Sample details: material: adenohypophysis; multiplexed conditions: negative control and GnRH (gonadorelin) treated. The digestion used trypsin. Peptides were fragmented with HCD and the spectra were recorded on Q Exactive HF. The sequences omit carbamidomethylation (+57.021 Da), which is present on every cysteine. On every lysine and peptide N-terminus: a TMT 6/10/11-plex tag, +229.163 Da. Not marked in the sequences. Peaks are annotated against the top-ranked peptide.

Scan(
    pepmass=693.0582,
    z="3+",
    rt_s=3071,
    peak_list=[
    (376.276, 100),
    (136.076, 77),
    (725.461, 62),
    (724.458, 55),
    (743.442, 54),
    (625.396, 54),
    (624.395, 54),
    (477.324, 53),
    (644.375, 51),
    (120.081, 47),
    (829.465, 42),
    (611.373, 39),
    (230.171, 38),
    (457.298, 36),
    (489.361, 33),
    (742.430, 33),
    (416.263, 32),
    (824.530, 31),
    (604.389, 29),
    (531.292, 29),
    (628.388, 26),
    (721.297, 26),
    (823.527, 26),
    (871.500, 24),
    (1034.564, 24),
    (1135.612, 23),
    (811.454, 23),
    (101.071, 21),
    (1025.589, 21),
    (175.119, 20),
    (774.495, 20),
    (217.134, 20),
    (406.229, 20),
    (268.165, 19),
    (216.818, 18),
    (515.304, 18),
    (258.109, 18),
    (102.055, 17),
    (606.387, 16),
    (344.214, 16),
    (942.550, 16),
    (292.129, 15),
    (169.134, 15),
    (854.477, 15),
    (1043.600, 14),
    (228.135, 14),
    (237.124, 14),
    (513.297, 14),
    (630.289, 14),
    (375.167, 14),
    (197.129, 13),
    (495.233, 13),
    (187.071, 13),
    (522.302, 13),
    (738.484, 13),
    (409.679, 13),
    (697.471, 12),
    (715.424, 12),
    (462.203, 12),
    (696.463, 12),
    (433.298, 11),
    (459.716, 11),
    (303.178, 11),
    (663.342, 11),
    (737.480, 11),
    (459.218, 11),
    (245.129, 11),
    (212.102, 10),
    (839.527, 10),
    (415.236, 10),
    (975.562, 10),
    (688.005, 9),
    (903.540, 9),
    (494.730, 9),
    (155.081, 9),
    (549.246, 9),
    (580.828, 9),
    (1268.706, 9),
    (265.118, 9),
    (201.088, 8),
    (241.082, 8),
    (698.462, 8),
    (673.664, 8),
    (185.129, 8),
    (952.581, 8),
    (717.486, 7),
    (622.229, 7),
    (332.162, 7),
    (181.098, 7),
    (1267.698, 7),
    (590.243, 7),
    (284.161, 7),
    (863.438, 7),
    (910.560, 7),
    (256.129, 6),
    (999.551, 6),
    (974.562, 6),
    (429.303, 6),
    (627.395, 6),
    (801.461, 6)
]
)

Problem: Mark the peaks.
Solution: 101.07 = Q immonium, 136.08 = Y immonium, 175.12 = y1+, 230.17 = cleaved tag, 303.18 = y2+, 416.26 = y3+, 515.30 = b3+, 531.29 = y4+, 628.39 = b4+, 644.38 = y5+, 742.43 = b5+, 743.44 = y6+, 811.45 = b6-H2O+, 829.47 = b6+, 854.48 = y7-NH3+, 871.50 = y7+, 942.55 = b7+, 1025.59 = b8-H2O+, 1034.56 = y8+, 1043.60 = b8+, 1135.61 = y9+

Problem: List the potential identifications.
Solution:
1. LDGLNSLTYQVLDIQR 99%
Probably mixed in: NLPGLVQEGEPFSEEATLFTK, charge 4, m/z 691.88; its peaks: 376.28 = y1+, 457.30 = b2+, 477.32 = y2+, 611.37 = b4+, 624.40 = y3+, 724.46 = b5+, 737.48 = y4+, 823.53 = b6+